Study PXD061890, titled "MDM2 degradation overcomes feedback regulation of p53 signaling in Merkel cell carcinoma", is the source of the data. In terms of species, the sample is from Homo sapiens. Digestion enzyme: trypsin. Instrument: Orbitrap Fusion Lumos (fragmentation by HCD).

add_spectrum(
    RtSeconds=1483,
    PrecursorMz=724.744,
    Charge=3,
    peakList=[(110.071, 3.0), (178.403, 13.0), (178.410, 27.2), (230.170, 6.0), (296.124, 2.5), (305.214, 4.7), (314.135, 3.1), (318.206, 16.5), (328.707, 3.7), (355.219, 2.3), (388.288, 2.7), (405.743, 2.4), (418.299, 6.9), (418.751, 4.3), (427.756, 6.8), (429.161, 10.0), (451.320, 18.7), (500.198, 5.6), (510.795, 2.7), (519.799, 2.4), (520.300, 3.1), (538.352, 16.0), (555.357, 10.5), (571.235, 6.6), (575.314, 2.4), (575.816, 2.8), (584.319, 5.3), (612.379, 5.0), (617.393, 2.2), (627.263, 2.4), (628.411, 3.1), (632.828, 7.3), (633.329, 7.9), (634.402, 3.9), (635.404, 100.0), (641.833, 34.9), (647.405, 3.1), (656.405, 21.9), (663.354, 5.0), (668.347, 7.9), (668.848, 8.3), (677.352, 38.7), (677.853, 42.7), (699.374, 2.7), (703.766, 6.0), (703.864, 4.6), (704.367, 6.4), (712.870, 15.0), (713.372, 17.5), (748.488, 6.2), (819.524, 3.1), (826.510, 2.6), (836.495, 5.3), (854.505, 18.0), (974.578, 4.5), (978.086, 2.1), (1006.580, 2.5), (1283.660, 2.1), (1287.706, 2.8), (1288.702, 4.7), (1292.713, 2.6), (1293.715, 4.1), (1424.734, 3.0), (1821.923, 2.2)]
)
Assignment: [+304.2071]-LHTPTPSEDAAIPSK[+304.2071] [99%]
PTMs: a TMTpro tag on the N-terminus and a TMTpro tag on K15; Chemical formula: C84[13C]14H160N20[15N]4O30; Monoisotopic mass: 2171.2083 Da; From protein: Chromatin assembly factor 1 subunit A (CHAF1A, Q13111); Observed mass: 2171.210 Da; Peptide ends: one end was not made by the enzyme
Fragment assignments:
m/z 451.320: y1 +K[+304.2071]
m/z 538.352: y2 +S
m/z 635.404: y3 +P
m/z 318.206: y3(2+)
m/z 748.488: y4 +I
m/z 819.524: y5 +A
m/z 418.299: b1 +[+304.2071]-L
m/z 555.357: b2 +H
m/z 656.405: b3 +T
m/z 328.707: b3(2+)
m/z 854.505: b5 +PT
m/z 427.756: b5(2+)
m/z 519.799: b7(2+) +PS
m/z 584.319: b8(2+) +E
m/z 641.833: b9(2+) +D
m/z 677.352: b10(2+) +A
m/z 1424.734: b11 +A
m/z 712.870: b11(2+)
m/z 617.393: y3-H2O
m/z 836.495: b5-H2O
m/z 418.751: b5-H2O(2+)
m/z 510.795: b7-H2O(2+)
m/z 575.314: b8-H2O(2+)
m/z 632.828: b9-H2O(2+)
m/z 668.347: b10-H2O(2+)
m/z 703.864: b11-H2O(2+)
m/z 628.411: a3
m/z 826.510: a5
m/z 296.124: PSE-H2O internal
m/z 314.135: PSE internal
m/z 429.161: PSED internal
m/z 500.198: PSEDA internal
m/z 571.235: PSEDAA internal
m/z 627.263: PTPSED internal
m/z 110.071: imm(H)
m/z 305.214: whole tag
m/z 520.300: b7(2+) M+1
m/z 575.816: b8-H2O(2+) M+1
m/z 633.329: b9-H2O(2+) M+1
m/z 668.848: b10-H2O(2+) M+1
m/z 677.853: b10(2+) M+1
m/z 704.367: b11-H2O(2+) M+1
m/z 713.372: b11(2+) M+1